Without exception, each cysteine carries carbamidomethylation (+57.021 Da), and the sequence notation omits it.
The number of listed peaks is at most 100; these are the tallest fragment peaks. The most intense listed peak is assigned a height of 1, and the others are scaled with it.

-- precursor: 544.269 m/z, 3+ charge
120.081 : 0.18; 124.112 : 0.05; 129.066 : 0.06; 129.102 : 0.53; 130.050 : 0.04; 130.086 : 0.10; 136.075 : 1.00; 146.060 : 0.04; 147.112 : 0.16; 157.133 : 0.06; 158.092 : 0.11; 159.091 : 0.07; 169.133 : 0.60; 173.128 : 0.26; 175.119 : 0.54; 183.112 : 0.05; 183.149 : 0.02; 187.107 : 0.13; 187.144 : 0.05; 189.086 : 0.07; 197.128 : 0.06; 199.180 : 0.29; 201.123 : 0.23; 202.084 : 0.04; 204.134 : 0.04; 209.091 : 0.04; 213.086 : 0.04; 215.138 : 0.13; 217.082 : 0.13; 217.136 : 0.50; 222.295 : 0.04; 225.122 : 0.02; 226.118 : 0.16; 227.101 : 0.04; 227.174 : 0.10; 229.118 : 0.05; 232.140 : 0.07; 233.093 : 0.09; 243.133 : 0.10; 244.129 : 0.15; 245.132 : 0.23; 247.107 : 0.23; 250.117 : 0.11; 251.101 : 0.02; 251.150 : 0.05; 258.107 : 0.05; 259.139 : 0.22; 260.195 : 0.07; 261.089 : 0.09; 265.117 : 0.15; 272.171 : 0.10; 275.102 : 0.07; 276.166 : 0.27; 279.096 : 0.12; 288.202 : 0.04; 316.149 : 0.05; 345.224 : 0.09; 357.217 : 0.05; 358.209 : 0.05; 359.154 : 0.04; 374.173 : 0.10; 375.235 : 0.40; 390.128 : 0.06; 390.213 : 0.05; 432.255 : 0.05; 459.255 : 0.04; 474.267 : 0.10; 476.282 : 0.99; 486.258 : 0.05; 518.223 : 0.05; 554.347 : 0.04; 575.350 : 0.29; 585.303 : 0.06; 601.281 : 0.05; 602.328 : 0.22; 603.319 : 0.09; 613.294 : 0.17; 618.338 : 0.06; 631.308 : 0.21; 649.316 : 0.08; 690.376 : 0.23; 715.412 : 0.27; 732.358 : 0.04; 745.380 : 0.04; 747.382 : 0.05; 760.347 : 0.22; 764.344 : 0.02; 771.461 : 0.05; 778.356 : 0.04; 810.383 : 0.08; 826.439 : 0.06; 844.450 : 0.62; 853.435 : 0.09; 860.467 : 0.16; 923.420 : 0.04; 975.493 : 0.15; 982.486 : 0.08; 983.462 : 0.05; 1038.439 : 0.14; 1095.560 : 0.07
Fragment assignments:
y_1: 175.119
y_2: 276.166
y_3: 375.235
y_4: 476.282
y_5: 575.350
y_6: 690.376
y_7: 853.435
y_8: 982.486
y_9: 1095.560
b_5: 649.316
b_6: 778.356
y_1-NH3: 158.092
y_2-NH3: 259.139
y_3-NH3: 358.209
y_4-NH3: 459.255
b_2-H2O: 275.102
b_3-H2O: 390.128
b_4-H2O: 518.223
b_5-H2O: 631.308
b_6-H2O: 760.347
b_7-H2O: 923.420
b_8-H2O: 1038.439
a_2: 265.117
internal DVT: 316.149
internal DKLE: 486.258
immonium Y: 136.075
Top candidate: EYDKLEYDVTVTR
Conf.: confident
Mods: none
Calculated mass: 1629.7886 Da
Cleavages seen: 9 of 12
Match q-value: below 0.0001
From protein: Pleckstrin homology domain containing, family A member 5 (Plekha5, E9Q6H8)
Residues: 824-836
Protein's organism: Mus musculus
Precursor neutral mass: 1629.785 Da
Order not shown by the fragments: E1-K4
Looks chimeric with: LMELQEAVR/2 at m/z 544.79, with b_2 245.132, y_3 345.224, b_3 374.173, y_4 474.267, y_5 602.328, y_6 715.412, y_7 844.450, y_8 975.493

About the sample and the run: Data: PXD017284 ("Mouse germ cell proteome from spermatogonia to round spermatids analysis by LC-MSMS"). This one is from Mus musculus. The sample: material: male germ cells; time: round spermatids; fraction: fraction 1. Proteins were digested with trypsin. MS2 spectra: HCD, acquired on Q Exactive HF.